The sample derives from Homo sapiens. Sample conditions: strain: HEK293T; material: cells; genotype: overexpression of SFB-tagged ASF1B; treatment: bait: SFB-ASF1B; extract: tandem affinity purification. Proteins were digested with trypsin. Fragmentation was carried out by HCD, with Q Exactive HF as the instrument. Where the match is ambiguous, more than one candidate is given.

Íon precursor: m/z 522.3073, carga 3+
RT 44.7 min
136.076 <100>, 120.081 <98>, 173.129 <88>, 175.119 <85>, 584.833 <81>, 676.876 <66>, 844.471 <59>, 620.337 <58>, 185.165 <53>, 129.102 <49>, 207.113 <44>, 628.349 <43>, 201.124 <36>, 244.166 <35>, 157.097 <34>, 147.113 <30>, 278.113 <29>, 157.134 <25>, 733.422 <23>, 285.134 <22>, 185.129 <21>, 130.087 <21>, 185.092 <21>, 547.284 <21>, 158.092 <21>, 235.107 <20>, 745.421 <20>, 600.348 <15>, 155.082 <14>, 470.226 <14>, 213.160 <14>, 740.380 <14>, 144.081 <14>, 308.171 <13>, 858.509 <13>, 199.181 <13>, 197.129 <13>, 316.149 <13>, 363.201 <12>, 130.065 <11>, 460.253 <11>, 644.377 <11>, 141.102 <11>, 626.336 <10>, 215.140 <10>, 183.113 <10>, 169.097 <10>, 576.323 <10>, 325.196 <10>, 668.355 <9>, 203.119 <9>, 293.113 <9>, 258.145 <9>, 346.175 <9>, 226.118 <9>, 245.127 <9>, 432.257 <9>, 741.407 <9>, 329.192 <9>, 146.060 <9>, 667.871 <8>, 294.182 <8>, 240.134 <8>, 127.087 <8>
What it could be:
- VLPSPARPFPASLGR (secure, 99%)
Modified residues: none
Formula: C72H117N21O18
Theoretical neutral mass: 1563.8885 Da
Share of listed intensity explained: 38%
Bonds covered: 8 of 14
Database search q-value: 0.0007
Protein: Protein PRRC2A (PRRC2A, P48634)
Residues: 2033-2047
Taxon: Homo sapiens
Stretches of unproven order: P5-R7, P8-F9, P10-A11, S12-G14
Labelled peaks: {"imm(F)": 120.081, "y1-NH3": 158.092, "y1": 175.119, "a2": 185.165, "b2": 213.160, "int. SLG-H2O": 240.134, "int. SLG": 258.145, "int. PAR": 325.196, "y4": 432.257, "y11-NH3²⁺": 576.323, "y11²⁺": 584.833, "y6": 600.348, "y12²⁺": 628.349, "y13-H2O²⁺": 667.871, "y13²⁺": 676.876, "y14²⁺": 733.422, "y8": 844.471}